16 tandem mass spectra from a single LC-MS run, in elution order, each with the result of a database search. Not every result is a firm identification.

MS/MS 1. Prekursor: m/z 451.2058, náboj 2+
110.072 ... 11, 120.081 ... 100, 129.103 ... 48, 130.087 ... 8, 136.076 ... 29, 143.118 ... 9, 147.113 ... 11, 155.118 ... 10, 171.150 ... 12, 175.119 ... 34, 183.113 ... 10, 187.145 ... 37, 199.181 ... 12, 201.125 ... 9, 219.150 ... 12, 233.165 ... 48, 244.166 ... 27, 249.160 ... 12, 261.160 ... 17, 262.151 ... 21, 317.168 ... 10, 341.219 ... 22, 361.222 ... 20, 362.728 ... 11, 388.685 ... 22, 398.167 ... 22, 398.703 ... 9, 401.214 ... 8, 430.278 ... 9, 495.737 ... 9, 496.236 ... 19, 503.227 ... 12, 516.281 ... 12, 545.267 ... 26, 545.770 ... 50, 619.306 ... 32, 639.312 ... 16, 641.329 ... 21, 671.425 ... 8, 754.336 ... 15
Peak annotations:
120.081	immonium F
136.076	immonium Y
175.119	y1
639.312	y5
754.336	y6
Best hit: FDDVSYR (moderate)

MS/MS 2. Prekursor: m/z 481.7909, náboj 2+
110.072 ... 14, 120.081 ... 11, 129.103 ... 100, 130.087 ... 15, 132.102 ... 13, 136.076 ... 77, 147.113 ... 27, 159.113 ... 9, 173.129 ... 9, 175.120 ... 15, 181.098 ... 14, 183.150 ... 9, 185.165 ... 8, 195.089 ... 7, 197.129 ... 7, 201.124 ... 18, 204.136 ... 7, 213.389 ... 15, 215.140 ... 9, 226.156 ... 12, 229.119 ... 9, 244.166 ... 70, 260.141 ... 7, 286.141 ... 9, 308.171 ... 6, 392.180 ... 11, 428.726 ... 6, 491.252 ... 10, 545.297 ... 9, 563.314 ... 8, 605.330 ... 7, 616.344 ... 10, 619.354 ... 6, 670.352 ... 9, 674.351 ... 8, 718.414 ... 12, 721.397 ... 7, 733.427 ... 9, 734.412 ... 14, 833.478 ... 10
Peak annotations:
129.103	y1-H2O
130.087	y1-NH3
136.076	immonium Y
147.113	y1
226.156	y2-H2O
244.166	y2
392.180	internal DIY
491.252	internal VDIY
619.354	b5
718.414	b6
734.412	y6
833.478	y7
Best hit: KVDIYVPK as its M+1 isotope (very high)

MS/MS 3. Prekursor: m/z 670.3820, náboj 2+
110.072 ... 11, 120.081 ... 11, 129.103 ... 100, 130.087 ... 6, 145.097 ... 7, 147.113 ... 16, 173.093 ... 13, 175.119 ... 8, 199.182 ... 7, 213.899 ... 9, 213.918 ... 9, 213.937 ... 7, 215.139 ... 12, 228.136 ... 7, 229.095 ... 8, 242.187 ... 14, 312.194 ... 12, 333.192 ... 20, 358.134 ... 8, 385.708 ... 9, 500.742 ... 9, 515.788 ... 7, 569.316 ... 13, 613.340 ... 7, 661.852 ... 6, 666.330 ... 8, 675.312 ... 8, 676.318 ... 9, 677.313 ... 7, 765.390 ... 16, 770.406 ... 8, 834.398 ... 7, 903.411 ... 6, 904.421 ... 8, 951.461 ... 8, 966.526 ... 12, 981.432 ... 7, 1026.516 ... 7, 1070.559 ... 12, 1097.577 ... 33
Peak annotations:
110.072	immonium H
129.103	y1-H2O
130.087	y1-NH3
147.113	y1
242.187	b2
333.192	y2
569.316	y4
613.340	y10 2+
1097.577	y9
Best hit: LKADTQIHVWK as its M+1 isotope (very high)

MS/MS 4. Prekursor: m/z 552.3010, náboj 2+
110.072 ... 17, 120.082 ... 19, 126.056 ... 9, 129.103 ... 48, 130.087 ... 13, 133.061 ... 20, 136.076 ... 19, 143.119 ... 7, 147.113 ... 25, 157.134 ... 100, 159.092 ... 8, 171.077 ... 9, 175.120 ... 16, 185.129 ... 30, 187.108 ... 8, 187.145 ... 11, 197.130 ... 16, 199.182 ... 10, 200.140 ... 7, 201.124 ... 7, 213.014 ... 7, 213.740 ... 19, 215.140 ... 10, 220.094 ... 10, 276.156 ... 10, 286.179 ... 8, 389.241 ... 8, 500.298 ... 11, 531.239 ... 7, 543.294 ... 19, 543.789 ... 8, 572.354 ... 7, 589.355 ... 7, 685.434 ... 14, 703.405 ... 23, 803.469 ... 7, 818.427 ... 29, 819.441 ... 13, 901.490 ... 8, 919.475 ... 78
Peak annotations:
129.103	y1-H2O
130.087	y1-NH3
147.113	y1
157.134	a2
185.129	b2
187.145	internal LT-CO
197.130	internal LT-H2O
201.124	internal SL
215.140	internal LT
276.156	y2
286.179	b3
389.241	y3
543.294	precursor-H2O 2+
543.789	precursor-NH3 2+
589.355	y5
703.405	y6
818.427	y7
919.475	y8
Best hit: ALTDNSLIEK (very high)

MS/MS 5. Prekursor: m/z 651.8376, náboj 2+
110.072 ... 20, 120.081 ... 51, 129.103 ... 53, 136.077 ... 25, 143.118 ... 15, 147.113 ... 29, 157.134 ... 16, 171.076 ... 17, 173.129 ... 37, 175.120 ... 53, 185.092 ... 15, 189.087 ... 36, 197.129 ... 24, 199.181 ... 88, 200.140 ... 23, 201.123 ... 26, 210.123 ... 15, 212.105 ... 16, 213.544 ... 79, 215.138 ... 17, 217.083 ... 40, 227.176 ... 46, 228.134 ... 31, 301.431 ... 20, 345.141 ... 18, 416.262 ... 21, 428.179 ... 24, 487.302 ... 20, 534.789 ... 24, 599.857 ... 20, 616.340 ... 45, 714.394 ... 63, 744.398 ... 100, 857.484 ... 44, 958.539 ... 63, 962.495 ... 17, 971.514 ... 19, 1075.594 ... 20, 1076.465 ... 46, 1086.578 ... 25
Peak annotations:
175.120	y1
189.087	a2
217.083	b2
345.141	b3
416.262	y3
428.179	b4-H2O
487.302	y4
534.789	y9-H2O 2+
616.340	y5
744.398	y6
857.484	y7
958.539	y8
1086.578	y9
Best hit: SEQTLQEALQR (very high)

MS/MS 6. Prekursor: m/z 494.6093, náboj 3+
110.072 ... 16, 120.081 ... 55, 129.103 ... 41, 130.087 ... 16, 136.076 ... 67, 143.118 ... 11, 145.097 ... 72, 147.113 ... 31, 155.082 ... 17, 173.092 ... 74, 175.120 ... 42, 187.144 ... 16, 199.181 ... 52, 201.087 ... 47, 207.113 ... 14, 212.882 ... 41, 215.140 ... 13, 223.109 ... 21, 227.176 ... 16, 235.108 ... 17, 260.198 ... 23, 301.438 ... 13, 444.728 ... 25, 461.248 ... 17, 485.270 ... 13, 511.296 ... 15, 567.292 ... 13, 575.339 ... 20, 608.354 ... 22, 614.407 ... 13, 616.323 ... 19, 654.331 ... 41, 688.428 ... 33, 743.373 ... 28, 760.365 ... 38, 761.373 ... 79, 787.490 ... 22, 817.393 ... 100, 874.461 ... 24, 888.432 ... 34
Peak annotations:
110.072	immonium H
120.081	immonium F
129.103	y1-H2O
130.087	y1-NH3
147.113	y1
173.092	a2
201.087	b2
260.198	y2
461.248	b4
511.296	y4
608.354	y5
743.373	b6-H2O
761.373	b6
874.461	b7
Best hit: EAFIK(+57.02)DLPNHLK (low) or EAFIKD(+57.02)LPNHLK (very low)
The peaks do not settle the modification site.

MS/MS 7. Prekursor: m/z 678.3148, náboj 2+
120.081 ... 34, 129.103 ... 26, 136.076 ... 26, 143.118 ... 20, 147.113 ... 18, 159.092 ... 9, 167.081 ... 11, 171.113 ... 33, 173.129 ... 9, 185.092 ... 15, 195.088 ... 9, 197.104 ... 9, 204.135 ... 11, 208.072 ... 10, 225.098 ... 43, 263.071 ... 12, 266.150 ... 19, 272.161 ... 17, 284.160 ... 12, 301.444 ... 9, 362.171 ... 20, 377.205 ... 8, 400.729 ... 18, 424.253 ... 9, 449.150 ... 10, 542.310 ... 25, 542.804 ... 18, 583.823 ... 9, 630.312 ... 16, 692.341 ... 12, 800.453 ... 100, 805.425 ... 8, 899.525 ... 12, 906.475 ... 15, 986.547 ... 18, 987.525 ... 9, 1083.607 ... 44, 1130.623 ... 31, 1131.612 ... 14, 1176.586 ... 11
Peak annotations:
129.103	y1-H2O
147.113	y1
159.092	immonium W
263.071	b2
449.150	b3
692.341	y6
805.425	y7
906.475	y8
Best hit: M(+15.99)DWTITSEEVK as its M+1 isotope (high)

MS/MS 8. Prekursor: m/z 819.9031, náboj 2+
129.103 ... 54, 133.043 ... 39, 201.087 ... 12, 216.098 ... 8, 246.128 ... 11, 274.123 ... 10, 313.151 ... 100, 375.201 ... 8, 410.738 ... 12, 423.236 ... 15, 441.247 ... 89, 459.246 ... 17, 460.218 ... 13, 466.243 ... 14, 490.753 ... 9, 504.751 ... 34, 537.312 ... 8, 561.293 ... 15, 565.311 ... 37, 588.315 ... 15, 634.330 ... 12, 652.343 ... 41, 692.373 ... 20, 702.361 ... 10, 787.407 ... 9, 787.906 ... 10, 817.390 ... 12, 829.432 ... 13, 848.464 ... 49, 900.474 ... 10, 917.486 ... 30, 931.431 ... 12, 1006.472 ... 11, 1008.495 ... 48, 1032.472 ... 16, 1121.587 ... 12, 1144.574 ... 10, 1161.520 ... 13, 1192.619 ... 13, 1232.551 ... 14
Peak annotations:
246.128	a3
274.123	b3
692.373	y6
829.432	y7
900.474	y8
Best hit: MAAGFM(+15.99)LAHPYGVTR as its M+1 isotope (low)

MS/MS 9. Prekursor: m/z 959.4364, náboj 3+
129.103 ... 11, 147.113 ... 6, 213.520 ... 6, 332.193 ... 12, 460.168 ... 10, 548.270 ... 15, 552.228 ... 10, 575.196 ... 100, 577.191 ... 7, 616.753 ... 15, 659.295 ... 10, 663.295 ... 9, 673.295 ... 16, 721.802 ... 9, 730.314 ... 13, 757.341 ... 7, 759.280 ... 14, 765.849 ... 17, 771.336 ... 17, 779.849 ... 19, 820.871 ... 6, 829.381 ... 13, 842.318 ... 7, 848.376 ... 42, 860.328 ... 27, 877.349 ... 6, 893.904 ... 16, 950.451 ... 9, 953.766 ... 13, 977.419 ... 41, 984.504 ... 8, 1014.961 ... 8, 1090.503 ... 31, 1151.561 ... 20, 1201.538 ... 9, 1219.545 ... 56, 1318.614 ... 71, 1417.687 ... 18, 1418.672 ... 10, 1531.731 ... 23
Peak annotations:
129.103	y1-H2O
147.113	y1
332.193	y3
460.168	b4-H2O
548.270	y5
552.228	b10 2+
575.196	b5
616.753	b11 2+
663.295	y6
673.295	b12 2+
721.802	b13-NH3 2+
730.314	b13 2+
759.280	b7
771.336	b14-NH3 2+
779.849	b14 2+
820.871	b15-NH3 2+
829.381	b15 2+
842.318	b8-H2O
848.376	y8
860.328	b8
893.904	b16 2+
950.451	b17 2+
953.766	precursor-NH3 3+
977.419	y9
1014.961	b18 2+
1090.503	y10
1151.561	y21 2+
1201.538	y11-H2O
1219.545	y11
1318.614	y12
1417.687	y13
1531.731	y14
Best hit: M(+15.99)AC(+57.02)VD(-18.01)PSTKDELNVVEIEGQDSEGQK (moderate)

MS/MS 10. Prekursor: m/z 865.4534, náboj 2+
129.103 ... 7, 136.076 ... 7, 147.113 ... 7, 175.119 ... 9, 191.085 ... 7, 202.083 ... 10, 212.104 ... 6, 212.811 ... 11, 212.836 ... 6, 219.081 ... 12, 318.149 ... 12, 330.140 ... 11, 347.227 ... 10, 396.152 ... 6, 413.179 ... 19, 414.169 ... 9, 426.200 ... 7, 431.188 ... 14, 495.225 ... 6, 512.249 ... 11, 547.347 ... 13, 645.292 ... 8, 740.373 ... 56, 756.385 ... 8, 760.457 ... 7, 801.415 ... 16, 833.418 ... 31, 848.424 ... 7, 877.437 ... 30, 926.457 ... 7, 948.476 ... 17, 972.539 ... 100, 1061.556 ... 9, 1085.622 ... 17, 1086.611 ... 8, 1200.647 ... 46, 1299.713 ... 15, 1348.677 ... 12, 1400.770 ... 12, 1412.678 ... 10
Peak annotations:
129.103	y1-H2O
147.113	y1
202.083	b2
330.140	b3
347.227	y3
413.179	b4-H2O
414.169	b4-NH3
426.200	internal PDNV
431.188	b4
512.249	b5-H2O
547.347	y5
645.292	b6
760.457	y7
972.539	y9
1085.622	y10
1200.647	y11
1299.713	y12
1400.770	y13
Best hit: SNQTVDIPDNVTVSLK (very high)

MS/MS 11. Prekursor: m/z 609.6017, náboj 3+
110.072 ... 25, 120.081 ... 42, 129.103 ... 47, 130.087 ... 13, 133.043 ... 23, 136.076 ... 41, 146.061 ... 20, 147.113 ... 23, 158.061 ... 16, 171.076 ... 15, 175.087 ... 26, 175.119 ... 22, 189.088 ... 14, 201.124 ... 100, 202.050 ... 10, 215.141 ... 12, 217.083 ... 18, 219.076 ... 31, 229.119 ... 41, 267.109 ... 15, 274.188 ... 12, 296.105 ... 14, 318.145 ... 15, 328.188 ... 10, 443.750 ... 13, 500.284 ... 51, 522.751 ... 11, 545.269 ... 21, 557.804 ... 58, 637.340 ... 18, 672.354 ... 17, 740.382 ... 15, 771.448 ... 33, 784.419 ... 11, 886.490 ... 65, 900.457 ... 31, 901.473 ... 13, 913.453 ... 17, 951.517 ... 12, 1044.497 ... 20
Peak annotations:
110.072	immonium H
120.081	immonium F
133.043	immonium C(cam)
136.076	immonium Y
175.119	y1
189.088	a2
217.083	b2
274.188	y2
500.284	y4
522.751	y8 2+
637.340	y5
784.419	y6
913.453	y7
1044.497	y8
Best hit: TDC(+57.02)YELMEFHPEVR as its M+1 isotope (very high)

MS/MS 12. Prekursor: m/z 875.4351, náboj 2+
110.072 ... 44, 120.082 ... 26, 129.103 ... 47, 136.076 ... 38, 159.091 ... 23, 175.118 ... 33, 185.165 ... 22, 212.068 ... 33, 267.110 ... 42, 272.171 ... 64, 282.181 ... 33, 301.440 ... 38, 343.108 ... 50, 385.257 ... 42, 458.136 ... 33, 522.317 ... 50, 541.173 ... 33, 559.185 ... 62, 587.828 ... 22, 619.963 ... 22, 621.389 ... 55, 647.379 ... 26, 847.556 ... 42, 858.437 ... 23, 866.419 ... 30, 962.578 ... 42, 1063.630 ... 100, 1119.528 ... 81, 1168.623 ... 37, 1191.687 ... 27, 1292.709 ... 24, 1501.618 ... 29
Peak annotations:
110.072	immonium H
175.118	y1
212.068	b2
272.171	y2
343.108	b3
385.257	y3
458.136	b4
522.317	y4
541.173	b5-H2O
559.185	b5
587.828	y10-NH3 2+
621.389	y5
847.556	y7
962.578	y8
1063.630	y9
1191.687	y10
Best hit: N(-17.03)NMDTQTDIIVHLPR (very low) or NN(-17.03)MDTQTDIIVHLPR (very low)
The peaks do not settle the modification site.

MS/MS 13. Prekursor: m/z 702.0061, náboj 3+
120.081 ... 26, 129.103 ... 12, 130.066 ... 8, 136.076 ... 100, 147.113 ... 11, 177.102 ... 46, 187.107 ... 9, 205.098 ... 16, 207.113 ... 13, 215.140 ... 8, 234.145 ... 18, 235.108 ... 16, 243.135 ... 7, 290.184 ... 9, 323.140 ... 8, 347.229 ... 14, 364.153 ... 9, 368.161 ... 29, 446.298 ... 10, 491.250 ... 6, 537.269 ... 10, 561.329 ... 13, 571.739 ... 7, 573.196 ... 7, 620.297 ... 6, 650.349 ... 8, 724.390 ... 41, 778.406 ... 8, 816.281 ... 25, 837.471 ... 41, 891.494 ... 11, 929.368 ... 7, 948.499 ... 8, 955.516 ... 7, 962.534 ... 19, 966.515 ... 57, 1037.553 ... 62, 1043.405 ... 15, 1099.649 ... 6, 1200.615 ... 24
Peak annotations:
120.081	immonium F
129.103	y1-H2O
147.113	y1
537.269	y4
573.196	b5
650.349	y5
778.406	y6
816.281	b7
891.494	y7
929.368	b8
962.534	y8
1043.405	b9
Best hit: M(+15.99)E(-18.01)NAEENLNVALQLFQDK (very low) or M(+15.99)ENAE(-18.01)ENLNVALQLFQDK (very low) or M(+15.99)ENAEE(-18.01)NLNVALQLFQDK (very low)
The peaks do not settle the modification site.

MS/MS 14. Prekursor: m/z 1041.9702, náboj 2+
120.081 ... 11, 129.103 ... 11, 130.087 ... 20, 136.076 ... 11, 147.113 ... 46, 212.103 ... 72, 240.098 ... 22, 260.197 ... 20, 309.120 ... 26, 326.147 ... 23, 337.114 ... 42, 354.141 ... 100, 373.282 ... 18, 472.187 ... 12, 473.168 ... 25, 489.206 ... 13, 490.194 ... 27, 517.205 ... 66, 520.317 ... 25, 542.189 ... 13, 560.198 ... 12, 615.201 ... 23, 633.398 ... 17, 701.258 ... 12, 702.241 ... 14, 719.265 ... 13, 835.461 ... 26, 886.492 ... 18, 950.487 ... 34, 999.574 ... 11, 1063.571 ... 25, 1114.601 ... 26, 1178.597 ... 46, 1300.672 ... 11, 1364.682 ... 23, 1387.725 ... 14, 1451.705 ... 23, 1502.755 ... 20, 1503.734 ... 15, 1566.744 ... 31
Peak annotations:
129.103	y1-H2O
130.087	y1-NH3
136.076	immonium Y
147.113	y1
212.103	a2
240.098	b2
260.197	y2
326.147	a3
337.114	b3-NH3
354.141	b3
373.282	y3
490.194	internal PNYD
517.205	b4
520.317	y4
615.201	b5-NH3
633.398	y5
701.258	b6-H2O
702.241	b6-NH3
719.265	b6
835.461	y7
886.492	y8-CH4SO
950.487	y8
999.574	y9-CH4SO
1063.571	y9
1114.601	y10-CH4SO
1178.597	y10
1300.672	y11-CH4SO
1364.682	y11
1451.705	y12
1566.744	y13
Best hit: (+27.99)-NPNYDSWDLDSDIM(+15.99)LIK (moderate)

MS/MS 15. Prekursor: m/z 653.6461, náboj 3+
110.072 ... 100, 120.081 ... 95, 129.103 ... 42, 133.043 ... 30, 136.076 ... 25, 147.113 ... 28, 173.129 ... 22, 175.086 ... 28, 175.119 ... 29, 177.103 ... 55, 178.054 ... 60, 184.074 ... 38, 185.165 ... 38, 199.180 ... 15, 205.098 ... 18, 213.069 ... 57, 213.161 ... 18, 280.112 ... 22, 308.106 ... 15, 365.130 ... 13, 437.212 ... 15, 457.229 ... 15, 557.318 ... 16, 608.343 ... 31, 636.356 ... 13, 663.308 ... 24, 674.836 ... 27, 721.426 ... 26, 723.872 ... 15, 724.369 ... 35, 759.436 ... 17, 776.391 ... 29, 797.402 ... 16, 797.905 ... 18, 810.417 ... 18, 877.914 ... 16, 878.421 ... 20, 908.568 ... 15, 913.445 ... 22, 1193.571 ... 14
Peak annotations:
110.072	immonium H
120.081	immonium F
133.043	immonium C(cam)
136.076	immonium Y
175.119	y1
177.103	a2
205.098	b2
365.130	b3
457.229	y8 2+
663.308	y6
723.872	y13 2+
724.369	y13 2+ isotope
776.391	y7
797.402	y14 2+
797.905	y14 2+ isotope
913.445	y8
Best hit: GFC(+57.02)FVSYLAHLTGDQSR as its M+1 isotope (high)

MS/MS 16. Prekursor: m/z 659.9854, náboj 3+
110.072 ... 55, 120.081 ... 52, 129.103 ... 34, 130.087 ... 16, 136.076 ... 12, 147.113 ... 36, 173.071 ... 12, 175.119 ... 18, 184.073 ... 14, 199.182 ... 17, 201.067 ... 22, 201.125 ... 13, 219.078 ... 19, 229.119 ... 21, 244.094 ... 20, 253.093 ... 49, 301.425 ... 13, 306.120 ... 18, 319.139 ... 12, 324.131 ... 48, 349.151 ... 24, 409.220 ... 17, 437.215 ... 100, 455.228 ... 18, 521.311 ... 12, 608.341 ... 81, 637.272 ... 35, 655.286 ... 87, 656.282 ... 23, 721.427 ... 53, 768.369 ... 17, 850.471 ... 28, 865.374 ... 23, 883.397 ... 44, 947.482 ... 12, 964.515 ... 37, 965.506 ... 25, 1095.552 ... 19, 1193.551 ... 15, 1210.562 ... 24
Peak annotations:
110.072	immonium H
120.081	immonium F
129.103	y1-H2O
130.087	y1-NH3
147.113	y1
201.125	internal IS
229.119	internal ID
244.094	internal NE
253.093	b2
306.120	b3-H2O
319.139	b5-H2O 2+
324.131	b3
349.151	internal SNF
409.220	a4
437.215	b4
521.311	y4
608.341	y5
637.272	b5-H2O
655.286	b5
721.427	y6
768.369	b6
850.471	y7
883.397	b7
947.482	y8-NH3
964.515	y8
1095.552	y9
1193.551	y10-NH3
Best hit: HDALW(+31.99)IDMNEISNFIK (high)

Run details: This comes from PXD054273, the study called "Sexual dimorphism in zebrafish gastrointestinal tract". Taxon: Danio rerio. Experimental condition: material: gastrointestinal tract. The digesting enzyme was trypsin. These are HCD spectra acquired on Q Exactive HF.